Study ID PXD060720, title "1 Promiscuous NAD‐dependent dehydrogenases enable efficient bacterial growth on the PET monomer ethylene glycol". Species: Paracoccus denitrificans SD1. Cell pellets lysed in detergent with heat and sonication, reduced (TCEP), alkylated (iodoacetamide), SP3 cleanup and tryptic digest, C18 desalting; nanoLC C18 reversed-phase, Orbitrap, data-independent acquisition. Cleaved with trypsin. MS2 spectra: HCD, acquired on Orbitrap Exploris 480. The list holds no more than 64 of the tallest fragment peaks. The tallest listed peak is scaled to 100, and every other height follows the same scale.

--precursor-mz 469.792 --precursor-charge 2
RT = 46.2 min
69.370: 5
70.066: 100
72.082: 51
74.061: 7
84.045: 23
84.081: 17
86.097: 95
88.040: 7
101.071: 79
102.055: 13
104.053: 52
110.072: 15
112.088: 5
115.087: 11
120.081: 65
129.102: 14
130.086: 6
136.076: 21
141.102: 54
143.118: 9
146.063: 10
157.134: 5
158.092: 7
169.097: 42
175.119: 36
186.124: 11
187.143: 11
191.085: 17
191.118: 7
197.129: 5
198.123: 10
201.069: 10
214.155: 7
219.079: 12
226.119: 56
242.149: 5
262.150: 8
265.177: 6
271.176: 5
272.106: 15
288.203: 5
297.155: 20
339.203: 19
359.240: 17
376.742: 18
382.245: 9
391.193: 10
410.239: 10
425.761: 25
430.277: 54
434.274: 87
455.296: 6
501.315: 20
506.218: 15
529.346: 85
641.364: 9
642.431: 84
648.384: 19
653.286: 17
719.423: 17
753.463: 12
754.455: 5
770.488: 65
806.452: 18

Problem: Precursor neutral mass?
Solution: By the relation M = (m/z − 1.00728) × 2, M is 937.569 Da.

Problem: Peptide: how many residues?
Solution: Peptide length = 9 residues.

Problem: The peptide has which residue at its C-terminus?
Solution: R (arginine).

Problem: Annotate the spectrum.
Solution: 175.12 -> y1 +R | 288.20 -> y2 +L | 359.24 -> y3 +A | 430.28 -> y4 +A | 529.35 -> y5 +V | 265.18 -> y5(2+) | 642.43 -> y6 +I | 770.49 -> y7 +Q | 434.27 -> y8(2+) +P | 169.10 -> b2 +AP | 297.16 -> b3 +Q | 410.24 -> b4 +I | 158.09 -> y1-17 | 271.18 -> y2-17 | 753.46 -> y7-17 | 425.76 -> y8-17(2+) | 141.10 -> a2 | 382.25 -> a4 | 198.12 -> internal-PQ-28 | 214.16 -> internal-QI-28 | 226.12 -> internal-PQ | 242.15 -> internal-QI | 339.20 -> internal-PQI | 70.07 -> Imm-P | 72.08 -> Imm-V | 84.05 -> Imm-Q-17 | 86.10 -> Imm-L/I | 101.07 -> Imm-Q | 112.09 -> Imm-R-17

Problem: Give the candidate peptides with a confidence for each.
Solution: APQIVAALR
Chance of being right: 0.99
Also possible: none

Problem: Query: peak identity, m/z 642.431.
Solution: m/z 642.431 is assigned as y6, that is, the last 6 residues (IVAALR), charge 1+.